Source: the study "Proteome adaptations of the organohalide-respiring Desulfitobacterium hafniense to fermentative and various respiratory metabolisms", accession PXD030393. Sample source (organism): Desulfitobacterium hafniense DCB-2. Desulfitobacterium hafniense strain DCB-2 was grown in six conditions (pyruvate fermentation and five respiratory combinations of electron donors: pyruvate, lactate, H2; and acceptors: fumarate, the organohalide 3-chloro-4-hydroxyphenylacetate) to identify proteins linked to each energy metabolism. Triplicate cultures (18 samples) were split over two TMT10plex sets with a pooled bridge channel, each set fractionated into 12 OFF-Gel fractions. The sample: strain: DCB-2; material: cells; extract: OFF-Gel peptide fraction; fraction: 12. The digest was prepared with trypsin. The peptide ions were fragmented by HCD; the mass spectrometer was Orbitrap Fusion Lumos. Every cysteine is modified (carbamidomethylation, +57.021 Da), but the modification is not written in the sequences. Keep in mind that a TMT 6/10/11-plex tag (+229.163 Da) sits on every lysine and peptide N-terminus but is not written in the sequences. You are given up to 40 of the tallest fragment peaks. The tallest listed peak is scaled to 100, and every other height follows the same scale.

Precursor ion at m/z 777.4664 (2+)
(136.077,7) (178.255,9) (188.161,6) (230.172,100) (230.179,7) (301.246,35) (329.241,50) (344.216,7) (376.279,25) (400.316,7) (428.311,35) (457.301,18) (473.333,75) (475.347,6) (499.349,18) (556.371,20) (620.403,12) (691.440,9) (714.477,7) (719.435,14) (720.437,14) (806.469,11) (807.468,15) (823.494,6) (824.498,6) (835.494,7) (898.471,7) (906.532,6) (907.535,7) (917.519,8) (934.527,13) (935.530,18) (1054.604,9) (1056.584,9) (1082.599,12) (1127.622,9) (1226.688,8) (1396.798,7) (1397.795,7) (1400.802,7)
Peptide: VVAGYSQFPK, probability 99%
Formula: C68[13C]8H118N14[15N]2O18 | Backbone bonds with an ion: 9 of 9 | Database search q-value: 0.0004 | Protein's organism: Desulfitobacterium hafniense | Precursor neutral mass: 1552.918 Da | Residues whose order the peaks leave open: none
Annotation: 136.08 -> Y immonium, 230.17 -> intact tag, 301.25 -> a1, 329.24 -> b1, 376.28 -> y1, 400.32 -> a2, 428.31 -> b2, 473.33 -> y2, 499.35 -> b3, 556.37 -> b4, 620.40 -> y3, 691.44 -> a5, 719.44 -> b5, 806.47 -> b6, 835.49 -> y5, 906.53 -> a7, 934.53 -> b7